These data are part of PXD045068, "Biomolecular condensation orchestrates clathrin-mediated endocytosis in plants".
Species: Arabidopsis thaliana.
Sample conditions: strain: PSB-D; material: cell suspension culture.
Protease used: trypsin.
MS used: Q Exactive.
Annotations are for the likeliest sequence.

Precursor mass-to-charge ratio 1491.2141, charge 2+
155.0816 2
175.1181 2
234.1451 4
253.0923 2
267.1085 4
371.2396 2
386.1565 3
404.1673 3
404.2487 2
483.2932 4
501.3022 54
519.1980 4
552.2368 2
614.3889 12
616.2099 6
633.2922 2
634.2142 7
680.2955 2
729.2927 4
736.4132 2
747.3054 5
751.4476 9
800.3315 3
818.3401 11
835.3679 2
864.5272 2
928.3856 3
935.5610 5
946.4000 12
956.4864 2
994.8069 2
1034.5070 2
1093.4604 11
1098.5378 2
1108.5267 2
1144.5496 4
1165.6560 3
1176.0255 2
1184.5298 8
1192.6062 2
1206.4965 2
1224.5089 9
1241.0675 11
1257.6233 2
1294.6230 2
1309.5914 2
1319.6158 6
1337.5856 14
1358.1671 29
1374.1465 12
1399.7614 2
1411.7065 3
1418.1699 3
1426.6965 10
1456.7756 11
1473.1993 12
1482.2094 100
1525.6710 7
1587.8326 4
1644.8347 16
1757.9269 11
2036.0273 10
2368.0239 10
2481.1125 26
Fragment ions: 155.0816 internal PG, 234.1451 y2, 253.0923 internal HD, 267.1085 b2, 386.1565 b3-H2O, 404.1673 b3, 404.2487 y4, 483.2932 y5-H2O, 501.3022 y5, 519.1980 b4, 614.3889 y6, 616.2099 b5-H2O, 634.2142 b5, 729.2927 b6-H2O, 747.3054 b6, 751.4476 y7, 800.3315 b7-H2O, 818.3401 b7, 864.5272 y8, 928.3856 b8-H2O, 935.5610 y9, 946.4000 b8, 1093.4604 b9, 1165.6560 y11, 1176.0255 b21-NH3++, 1184.5298 b21++, 1206.4965 b10-H2O, 1224.5089 b10, 1241.0675 b22++, 1309.5914 b24-NH3++, 1337.5856 b11, 1358.1671 y25++, 1399.7614 y13, 1418.1699 b26++, 1426.6965 y26++, 1456.7756 y14, 1482.2094 prec-H2O++, 1525.6710 b13, 1587.8326 y15, 1644.8347 y16, 1757.9269 y17, 2036.0273 y19, 2368.0239 b21, 2481.1125 b22
Peptide call: EHHDDLAQFMLGMGYATEALHLPGISK
Match confidence: high
Theoretical neutral mass: 2980.4211 Da; Precursor mass error: -2.5 ppm; Bonds covered: 23 of 26; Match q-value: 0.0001; Precursor neutral mass: 2980.414 Da